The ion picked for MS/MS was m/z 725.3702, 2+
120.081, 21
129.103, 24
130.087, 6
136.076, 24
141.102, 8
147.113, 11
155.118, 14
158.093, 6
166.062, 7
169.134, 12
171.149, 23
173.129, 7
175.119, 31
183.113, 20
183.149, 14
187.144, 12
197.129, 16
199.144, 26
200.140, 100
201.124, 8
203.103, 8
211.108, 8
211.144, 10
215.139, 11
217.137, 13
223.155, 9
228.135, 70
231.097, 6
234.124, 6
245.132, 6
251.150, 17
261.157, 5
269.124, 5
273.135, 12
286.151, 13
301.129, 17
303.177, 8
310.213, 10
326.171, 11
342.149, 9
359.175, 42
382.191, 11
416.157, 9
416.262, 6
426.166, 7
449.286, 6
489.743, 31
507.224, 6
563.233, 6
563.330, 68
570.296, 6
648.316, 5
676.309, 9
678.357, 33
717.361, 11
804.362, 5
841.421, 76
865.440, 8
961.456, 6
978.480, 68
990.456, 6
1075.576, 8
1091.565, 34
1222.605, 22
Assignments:
  120.081 Imm-F
  136.076 Imm-Y
  158.093 y1-17
  175.119 y1
  200.140 a2
  211.108 b2-17
  217.137 internal-LM-28
  223.155 internal-LH-28
  228.135 b2
  245.132 internal-LM
  251.150 internal-LH
  273.135 internal-HY-28
  286.151 y2-17
  301.129 internal-HY
  303.177 y2
  342.149 b3-17
  359.175 b3
  382.191 internal-MLH
  416.157 internal-HYD
  416.262 y3
  426.166 internal-YDF
  489.743 y7^2
  563.330 y4
  678.357 y5
  841.421 y6
  961.456 y7-17
  978.480 y7
  1091.565 y8
  1222.605 y9
Assignment: NLMLHYDFLQR
Confidence in the match: 99%
Close rivals: none found
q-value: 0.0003 | Observed mass: 1448.726 Da | Order taken from the database: N1-L2

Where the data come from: Proteolysis: trypsin. Note that the data were acquired on Q Exactive with HCD fragmentation.